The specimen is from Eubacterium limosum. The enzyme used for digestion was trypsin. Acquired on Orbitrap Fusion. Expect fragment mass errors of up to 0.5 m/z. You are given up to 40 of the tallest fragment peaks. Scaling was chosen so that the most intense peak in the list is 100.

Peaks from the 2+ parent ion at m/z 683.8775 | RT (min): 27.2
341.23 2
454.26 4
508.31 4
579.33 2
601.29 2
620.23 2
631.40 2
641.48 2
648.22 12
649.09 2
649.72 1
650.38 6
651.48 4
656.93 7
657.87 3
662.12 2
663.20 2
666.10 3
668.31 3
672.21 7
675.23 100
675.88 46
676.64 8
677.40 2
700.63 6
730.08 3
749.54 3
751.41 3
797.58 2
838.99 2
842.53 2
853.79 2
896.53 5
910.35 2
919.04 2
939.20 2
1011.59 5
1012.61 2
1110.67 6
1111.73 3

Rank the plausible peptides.
QKVDFVAASFVR (confidence 0.99)

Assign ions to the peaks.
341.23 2 n/a
454.26 4 b4-NH3
508.31 4 y4
579.33 2 y5
601.29 2 b5-NH3
620.23 2 n/a
631.40 2 n/a
641.48 2 n/a
648.22 12 n/a
649.09 2 n/a
649.72 1 n/a
650.38 6 y6
651.48 4 n/a
656.93 7 n/a
657.87 3 n/a
662.12 2 n/a
663.20 2 n/a
666.10 3 n/a
668.31 3 n/a
672.21 7 n/a
675.23 100 parent-H2O 2+
675.88 46 n/a
676.64 8 n/a
677.40 2 n/a
700.63 6 n/a
730.08 3 n/a
749.54 3 y7
751.41 3 n/a
797.58 2 n/a
838.99 2 n/a
842.53 2 n/a
853.79 2 n/a
896.53 5 y8
910.35 2 n/a
919.04 2 n/a
939.20 2 n/a
1011.59 5 y9
1012.61 2 y9 13C
1110.67 6 y10
1111.73 3 y10 13C

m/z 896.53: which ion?
It is y8 at m/z 896.53: the last 8 residues (FVAASFVR), charge 1+.